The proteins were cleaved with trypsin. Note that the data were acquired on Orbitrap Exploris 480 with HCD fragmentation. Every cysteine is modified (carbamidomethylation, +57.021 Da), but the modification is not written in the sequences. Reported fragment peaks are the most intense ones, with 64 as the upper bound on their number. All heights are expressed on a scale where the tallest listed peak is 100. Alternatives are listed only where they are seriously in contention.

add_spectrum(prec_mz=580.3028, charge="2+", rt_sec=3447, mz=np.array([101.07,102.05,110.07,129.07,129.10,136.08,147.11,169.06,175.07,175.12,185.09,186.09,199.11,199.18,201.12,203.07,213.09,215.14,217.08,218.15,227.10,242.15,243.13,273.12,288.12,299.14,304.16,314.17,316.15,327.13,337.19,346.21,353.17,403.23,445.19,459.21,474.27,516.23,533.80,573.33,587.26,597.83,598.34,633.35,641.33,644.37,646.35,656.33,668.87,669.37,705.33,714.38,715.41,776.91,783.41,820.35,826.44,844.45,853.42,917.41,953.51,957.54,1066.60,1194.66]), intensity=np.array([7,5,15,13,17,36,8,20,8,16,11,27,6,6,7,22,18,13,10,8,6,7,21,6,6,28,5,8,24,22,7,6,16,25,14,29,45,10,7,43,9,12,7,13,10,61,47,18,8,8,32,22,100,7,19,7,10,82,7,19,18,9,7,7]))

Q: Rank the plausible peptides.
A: SDIEAAVAGGAAK
Est. probability: 99%

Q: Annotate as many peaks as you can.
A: 147.11: y1, 218.15: y2, 346.21: y4, 403.23: y5, 474.27: y6, 573.33: y7, 644.37: y8, 715.41: y9, 844.45: y10, 957.54: y11, 203.07: b2, 316.15: b3, 445.19: b4, 516.23: b5, 587.26: b6, 129.10: y1-H2O, 201.12: y2-NH3, 314.17: y8-NH3^2, 826.44: y10-H2O, 175.07: a2, 101.07: AG-CO internal, 129.07: AG internal, 215.14: IE-CO internal, 242.15: AAV internal, 243.13: IE internal, 102.05: imm. E
Probably co-isolated: GQSEAAGALGLHPSSVTR, charge 3, m/z 579.97; its peaks: 175.12: y1, 186.09: b2, 273.12: b3, 646.35: y6, 783.41: y7, 953.51: y9, 1066.60: y10, 1194.66: y12